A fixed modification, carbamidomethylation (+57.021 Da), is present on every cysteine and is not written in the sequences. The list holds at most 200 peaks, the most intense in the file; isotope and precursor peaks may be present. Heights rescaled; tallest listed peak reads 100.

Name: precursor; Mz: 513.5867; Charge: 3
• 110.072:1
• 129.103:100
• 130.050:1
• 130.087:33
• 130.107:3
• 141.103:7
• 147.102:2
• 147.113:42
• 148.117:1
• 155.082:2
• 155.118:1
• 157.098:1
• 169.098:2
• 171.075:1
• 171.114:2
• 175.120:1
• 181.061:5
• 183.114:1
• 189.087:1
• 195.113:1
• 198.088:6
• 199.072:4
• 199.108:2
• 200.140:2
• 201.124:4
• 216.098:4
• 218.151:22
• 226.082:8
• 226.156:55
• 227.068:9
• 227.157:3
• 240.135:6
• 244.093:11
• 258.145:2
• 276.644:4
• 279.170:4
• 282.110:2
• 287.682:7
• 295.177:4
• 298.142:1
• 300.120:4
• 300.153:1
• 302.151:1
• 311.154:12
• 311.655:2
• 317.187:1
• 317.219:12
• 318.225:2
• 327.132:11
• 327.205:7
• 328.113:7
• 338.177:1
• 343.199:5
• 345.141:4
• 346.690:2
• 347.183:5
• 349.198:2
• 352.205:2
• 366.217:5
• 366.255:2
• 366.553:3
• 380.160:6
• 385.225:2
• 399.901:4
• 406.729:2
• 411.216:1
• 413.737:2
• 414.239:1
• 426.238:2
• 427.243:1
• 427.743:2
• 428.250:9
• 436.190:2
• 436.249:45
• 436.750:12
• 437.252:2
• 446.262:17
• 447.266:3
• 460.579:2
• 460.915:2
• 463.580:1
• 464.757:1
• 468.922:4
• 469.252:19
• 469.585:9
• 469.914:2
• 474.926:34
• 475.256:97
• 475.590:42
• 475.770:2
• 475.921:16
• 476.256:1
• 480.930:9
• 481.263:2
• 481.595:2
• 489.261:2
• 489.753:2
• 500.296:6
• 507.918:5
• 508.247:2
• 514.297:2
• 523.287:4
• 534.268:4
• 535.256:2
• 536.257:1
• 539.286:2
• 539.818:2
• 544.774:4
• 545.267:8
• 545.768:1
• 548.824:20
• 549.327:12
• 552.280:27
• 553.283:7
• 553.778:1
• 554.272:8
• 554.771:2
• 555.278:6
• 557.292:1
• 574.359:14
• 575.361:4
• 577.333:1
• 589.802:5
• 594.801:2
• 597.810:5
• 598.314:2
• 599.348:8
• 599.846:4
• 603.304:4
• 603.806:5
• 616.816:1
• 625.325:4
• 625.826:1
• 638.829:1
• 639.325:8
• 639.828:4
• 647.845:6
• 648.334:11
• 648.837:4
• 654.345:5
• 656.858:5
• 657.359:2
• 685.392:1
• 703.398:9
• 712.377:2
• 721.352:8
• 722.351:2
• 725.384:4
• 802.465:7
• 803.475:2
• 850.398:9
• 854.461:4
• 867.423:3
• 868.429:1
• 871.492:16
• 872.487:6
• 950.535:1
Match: QDTPKS[+79.9663]VEKEVAK
Estimated confidence: confident, 99%
Runners-up: nothing close
Error: -0.4 ppm; Bond coverage: 9 of 12; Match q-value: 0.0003; Neutral mass: 1537.738 Da
Matched peaks:
y1 147.11
y2 218.15
y3 317.22
y4 446.26
y5 574.36
y5^2+ 287.68
y6 703.40
y6^2+ 352.21
y7 802.47
y10^2+ 597.81
y11^2+ 648.33
b2 244.09
b3 345.14
y1-H2O 129.10
y1-NH3 130.09
y2-H2O 200.14
y2-NH3 201.12
y4-H2O 428.25
y5-NH3^2+ 279.17
y6-H2O 685.39
y6-H2O^2+ 343.20
y8-H3PO4 871.49
y8-H3PO4^2+ 436.25
y9-H3PO4^2+ 500.30
y10-H3PO4^2+ 548.82
y11-H3PO4^2+ 599.35
y11-H2O^2+ 639.33
y12-H3PO4^2+ 656.86
b2-H2O 226.08
b2-NH3 227.07
b3-H2O 327.13
b3-NH3 328.11
b5-H2O 552.28
b5-H2O^2+ 276.64
b8-H3PO4 867.42
a2 216.10
precursor-H3PO4^3+ 480.93
precursor-NH3^3+ 507.92
internal-VA 171.11
internal-TP 199.11
internal-PK 226.16
internal-EK-H2O 240.14
internal-EK 258.15
internal-TPK 327.21
y1-H2O 13C 130.11
y1 13C 148.12
internal-PK 13C 227.16
y3 13C 318.23
y8-H3PO4^2+ 13C 436.75
y8-H3PO4^2+ 13C2 437.25
y4 13C 447.27
precursor-H3PO4^3+ 13C 481.26
precursor-H3PO4^3+ 13C2 481.60
y10-H3PO4^2+ 13C 549.33
b5-H2O 13C 553.28
y5 13C 575.36
y10^2+ 13C 598.31
y11-H3PO4^2+ 13C 599.85
y11-H2O^2+ 13C 639.83
y11^2+ 13C 648.84
y12-H3PO4^2+ 13C 657.36
y7 13C 803.48
b8-H3PO4 13C 868.43

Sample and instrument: Taxonomy: Caenorhabditis elegans. Sample details: material: whole animals, neuronal proteins labelled by TurboID; genotype: pan-neuronal pkc-1(A160E) gain of function; pan-neuronal TurboID; time: young adult; extract: streptavidin-enriched proteins, phosphopeptides. Protease used: trypsin. Spectra were acquired by HCD fragmentation; the instrument was Q Exactive HF.